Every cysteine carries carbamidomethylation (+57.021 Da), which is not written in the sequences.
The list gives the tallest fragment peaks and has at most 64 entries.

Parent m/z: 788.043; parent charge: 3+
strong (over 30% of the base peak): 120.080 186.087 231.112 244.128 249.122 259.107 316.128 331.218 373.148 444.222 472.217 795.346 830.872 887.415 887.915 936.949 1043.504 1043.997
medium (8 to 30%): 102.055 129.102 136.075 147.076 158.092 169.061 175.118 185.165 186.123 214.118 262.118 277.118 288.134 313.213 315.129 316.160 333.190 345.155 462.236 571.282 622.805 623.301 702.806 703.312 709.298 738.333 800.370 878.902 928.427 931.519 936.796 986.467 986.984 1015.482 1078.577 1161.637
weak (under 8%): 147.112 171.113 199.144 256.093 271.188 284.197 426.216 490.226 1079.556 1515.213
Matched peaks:
175.118: y1 +R
331.218: y2 +R
622.805: y10^2
702.806: y11^2 +C
738.333: y12^2 +A
795.346: y13^2 +N
830.872: y14^2 +A
887.415: y15^2 +L
936.949: y16^2 +V
986.467: y17^2 +V
1043.504: y19^2 +GG
277.118: b2 +EF
490.226: b5 +GGV
158.092: y1-NH3
800.370: y6-NH3
878.902: y15-NH3^2
928.427: y16-NH3^2
259.107: b2-H2O
316.128: b3-H2O
373.148: b4-H2O
472.217: b5-H2O
571.282: b6-H2O
102.055: a1
249.122: a2
462.236: a5
171.113: internal IG
186.087: internal AN
199.144: internal VV
214.118: internal GGV
262.118: internal FGG
284.197: internal VLA
120.080: immonium F
623.301: y10^2+i
703.312: y11^2+i
887.915: y15^2+i
1043.997: y19^2+i
Peptide: EFGGVVLANACGPCIGQWDRR (confidence 0.99)
Modifications: only the fixed ones | Chemical formula: C101H156N32O30S2 | Calculated mass: 2361.1107 Da | Share of listed intensity explained: 71% | Backbone bonds with an ion: 11 of 20 | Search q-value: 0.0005 | Protein: Aconitate hydratase, mitochondrial (DASC09_030410, A0AAV5QMB7)

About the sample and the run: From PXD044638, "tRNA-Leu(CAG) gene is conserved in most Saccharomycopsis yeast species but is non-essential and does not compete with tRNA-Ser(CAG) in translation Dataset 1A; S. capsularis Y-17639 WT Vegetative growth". Material from Saccharomycopsis capsularis was analysed. Cleavage enzyme: trypsin. The measurements used Q Exactive as the mass spectrometer and HCD for fragmentation.